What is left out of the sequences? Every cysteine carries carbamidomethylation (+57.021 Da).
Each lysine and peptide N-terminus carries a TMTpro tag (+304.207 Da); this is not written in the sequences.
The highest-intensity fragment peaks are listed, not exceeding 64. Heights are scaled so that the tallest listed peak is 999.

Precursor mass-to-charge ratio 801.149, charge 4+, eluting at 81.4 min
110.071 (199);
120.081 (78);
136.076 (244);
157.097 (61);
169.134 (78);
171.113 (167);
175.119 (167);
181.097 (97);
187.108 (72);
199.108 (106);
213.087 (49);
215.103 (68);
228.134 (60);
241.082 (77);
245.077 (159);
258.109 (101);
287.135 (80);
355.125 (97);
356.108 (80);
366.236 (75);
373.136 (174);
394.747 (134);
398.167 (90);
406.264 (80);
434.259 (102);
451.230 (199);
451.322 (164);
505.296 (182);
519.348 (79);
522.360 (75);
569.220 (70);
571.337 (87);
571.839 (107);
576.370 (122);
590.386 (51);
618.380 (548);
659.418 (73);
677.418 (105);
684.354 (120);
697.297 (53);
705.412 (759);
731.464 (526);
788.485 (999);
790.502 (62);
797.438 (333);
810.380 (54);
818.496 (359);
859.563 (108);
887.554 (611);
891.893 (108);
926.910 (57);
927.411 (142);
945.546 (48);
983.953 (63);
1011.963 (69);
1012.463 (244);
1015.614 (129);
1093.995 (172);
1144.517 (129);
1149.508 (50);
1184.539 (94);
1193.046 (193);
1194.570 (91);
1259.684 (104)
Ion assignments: y1 175.119; y3 451.230; y5 697.297; y6 810.380; y15 2+ 926.910; y17 2+ 1011.963; b1 406.264; b2 519.348; b3 576.370; b4 705.412; b5 818.496; y2-NH3 287.135; a4 677.418; a5 790.502; immonium F 120.081; immonium Y 136.076
Top hit: TLGEIPTYGLAGNREEQEELMDFER (prob. 0.90)
Elemental formula: C132[13C]7H218N34[15N]2O48S
Monoisotopic mass: 3200.5620 Da
Matched intensity: 25%
Source protein: U4/U6.U5 tri-snRNP-associated protein 1 (SART1, O43290)

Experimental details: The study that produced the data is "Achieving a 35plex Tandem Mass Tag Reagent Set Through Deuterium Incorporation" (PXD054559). The sample was obtained from Homo sapiens. Conditions of this sample: material: cells. Peptides were generated by digestion with trypsin. Precursors were fragmented using HCD.